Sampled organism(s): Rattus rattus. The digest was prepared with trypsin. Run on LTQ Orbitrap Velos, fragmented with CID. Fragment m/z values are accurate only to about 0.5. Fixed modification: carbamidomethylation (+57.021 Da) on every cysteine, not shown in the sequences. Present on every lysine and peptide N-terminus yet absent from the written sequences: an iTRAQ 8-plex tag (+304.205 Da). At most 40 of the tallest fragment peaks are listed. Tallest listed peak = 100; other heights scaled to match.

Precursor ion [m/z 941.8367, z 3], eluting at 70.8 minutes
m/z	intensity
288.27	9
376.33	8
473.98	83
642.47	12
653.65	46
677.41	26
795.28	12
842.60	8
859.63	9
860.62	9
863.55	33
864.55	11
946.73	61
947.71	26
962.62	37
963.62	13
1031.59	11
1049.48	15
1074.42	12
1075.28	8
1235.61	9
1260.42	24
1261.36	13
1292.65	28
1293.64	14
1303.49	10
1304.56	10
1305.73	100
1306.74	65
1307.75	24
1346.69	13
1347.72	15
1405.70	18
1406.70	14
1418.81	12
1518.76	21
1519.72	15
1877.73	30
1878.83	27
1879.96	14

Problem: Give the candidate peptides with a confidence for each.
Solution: AGEDGEVSGEGLLPFDPKELR (confident)

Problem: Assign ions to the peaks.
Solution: 288.27 is y2; 946.73 is y5; 473.98 is y5^2+; 1305.73 is y8; 653.65 is y8^2+; 1418.81 is y9; 795.28 is y11^2+; 859.63 is y12^2+; 1074.42 is y17^2+; 376.33 is b1; 677.41 is b4; 863.55 is b6; 962.62 is b7; 1049.48 is b8; 1235.61 is b10; 1292.65 is b11; 1405.70 is b12; 1518.76 is b13; 1877.73 is b16; 1031.59 is b8-H2O; 864.55 is b6 isotope; 947.71 is y5 isotope; 963.62 is b7 isotope; 1293.64 is b11 isotope; 1306.74 is y8 isotope; 1406.70 is b12 isotope; 1519.72 is b13 isotope; 1878.83 is b16 isotope

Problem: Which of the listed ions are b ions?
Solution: b1, b4, b6, b7, b8, b10, b11, b12, b13 and b16.

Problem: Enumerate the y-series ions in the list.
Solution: y2, y5, y8, y9, y11, y12 and y17.

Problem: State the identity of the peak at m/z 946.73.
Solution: That's y5 at m/z 946.73, in other words the last 5 residues (PKELR), charge 1+.